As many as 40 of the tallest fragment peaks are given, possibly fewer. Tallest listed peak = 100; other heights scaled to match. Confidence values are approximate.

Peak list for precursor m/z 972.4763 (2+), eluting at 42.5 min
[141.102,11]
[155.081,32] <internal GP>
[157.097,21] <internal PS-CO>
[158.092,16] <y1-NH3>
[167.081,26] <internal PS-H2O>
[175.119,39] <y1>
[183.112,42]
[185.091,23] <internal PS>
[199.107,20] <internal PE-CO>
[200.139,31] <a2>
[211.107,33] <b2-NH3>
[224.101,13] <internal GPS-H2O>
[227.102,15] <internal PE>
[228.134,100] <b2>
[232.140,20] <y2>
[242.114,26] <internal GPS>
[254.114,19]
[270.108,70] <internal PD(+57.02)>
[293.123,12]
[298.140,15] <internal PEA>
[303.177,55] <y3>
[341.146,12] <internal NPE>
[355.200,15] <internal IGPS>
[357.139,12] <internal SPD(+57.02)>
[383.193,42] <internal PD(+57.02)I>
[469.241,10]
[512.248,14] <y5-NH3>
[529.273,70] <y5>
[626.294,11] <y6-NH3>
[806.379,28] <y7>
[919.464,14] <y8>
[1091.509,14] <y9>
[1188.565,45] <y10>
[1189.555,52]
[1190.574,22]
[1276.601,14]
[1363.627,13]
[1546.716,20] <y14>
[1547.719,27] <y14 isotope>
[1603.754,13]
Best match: LNIGPSSSPD(+57.02)IYNPEAGR (90%)
Intensity explained: 81%

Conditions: Protein cleavage by trypsin. Fragmented by HCD.